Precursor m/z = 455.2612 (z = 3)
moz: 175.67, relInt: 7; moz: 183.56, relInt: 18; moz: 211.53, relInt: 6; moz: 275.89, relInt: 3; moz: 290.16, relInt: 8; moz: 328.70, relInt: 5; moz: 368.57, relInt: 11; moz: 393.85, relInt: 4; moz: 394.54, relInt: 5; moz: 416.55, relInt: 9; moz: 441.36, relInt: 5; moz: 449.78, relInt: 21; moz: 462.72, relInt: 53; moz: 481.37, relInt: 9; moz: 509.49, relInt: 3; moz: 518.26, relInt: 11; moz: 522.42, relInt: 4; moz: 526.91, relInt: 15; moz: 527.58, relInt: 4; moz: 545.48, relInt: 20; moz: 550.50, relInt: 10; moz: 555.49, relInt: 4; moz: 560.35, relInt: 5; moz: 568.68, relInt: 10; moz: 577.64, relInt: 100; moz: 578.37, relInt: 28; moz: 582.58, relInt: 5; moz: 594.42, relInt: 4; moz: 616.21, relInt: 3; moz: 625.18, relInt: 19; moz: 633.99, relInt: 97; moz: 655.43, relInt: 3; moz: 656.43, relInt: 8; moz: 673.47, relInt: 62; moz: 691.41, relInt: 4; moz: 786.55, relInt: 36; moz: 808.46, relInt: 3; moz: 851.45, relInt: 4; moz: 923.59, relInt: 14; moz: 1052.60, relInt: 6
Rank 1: PLTEHIQELKR (99%)
Formula: C60H102N18O18
Theoretical neutral mass: 1362.7619 Da
Error: -0.1 ppm
Intensity explained: 78%
Termini: one end was not made by the enzyme
Stretches of unproven order: L9-R11
Labelled peaks: 577.64 = y9++; 633.99 = y10++; 673.47 = y5+; 462.72 = y7++; 786.55 = y6+; 578.37 = b5+; 545.48 = y4+; 625.18 = y10-H2O++; 526.91 = y8++; 923.59 = y7+; 518.26 = y8-NH3++ or y8-H2O++; 416.55 = y3+; 656.43 = y5-NH3+; 1052.60 = y8+; 560.35 = b5-H2O+; 441.36 = b4+; 393.85 = y6++; 691.41 = b6+; 522.42 = b9-H2O++; 655.43 = y5-H2O+

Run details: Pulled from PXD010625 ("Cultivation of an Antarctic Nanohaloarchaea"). Sample conditions: run type: fraction series; organism: Candidatus Nanohaloarchaeum antarcticus with Halorubrum lacusprofundi (enrichment co-culture); material: cells (whole cell protein extract); extract: SDS-PAGE gel slice, in-gel trypsin digest; fraction: gel slice below 52 kDa. The peptides result from digestion with trypsin. Recorded on Orbitrap Fusion Lumos. Fragments were measured at unit resolution, so match them within 0.5 m/z.